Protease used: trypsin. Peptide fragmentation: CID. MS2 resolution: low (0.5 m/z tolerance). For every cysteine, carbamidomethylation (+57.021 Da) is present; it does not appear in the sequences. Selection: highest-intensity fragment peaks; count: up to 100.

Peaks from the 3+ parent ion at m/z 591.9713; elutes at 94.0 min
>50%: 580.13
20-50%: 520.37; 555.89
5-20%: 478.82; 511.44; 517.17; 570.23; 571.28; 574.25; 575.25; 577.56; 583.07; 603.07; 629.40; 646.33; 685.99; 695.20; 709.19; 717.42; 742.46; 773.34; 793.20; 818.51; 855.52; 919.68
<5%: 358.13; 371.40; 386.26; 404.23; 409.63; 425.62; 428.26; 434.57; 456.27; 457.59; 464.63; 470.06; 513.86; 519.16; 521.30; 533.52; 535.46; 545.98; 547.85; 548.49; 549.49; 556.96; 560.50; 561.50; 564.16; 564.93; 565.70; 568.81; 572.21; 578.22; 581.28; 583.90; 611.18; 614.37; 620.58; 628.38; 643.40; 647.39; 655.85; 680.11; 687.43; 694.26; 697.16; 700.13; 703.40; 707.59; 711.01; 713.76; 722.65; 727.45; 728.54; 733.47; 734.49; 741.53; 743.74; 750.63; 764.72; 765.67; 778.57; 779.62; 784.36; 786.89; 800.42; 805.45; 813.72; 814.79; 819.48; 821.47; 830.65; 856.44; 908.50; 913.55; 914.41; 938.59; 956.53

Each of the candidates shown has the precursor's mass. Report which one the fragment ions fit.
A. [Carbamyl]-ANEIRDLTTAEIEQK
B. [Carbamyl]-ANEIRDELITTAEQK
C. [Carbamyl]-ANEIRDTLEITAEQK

A

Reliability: 85%
Peak annotations: y5 at 646.33; y6 at 717.42; y7 at 818.51; y10^2 at 574.25; b6 at 742.46; b7 at 855.52; b8 at 956.53; b8^2 at 478.82; b12^2 at 685.99; b9-18^2 at 520.37; b10-18^2 at 555.89; y5 isotope at 647.39; y7 isotope at 819.48; b7 isotope at 856.44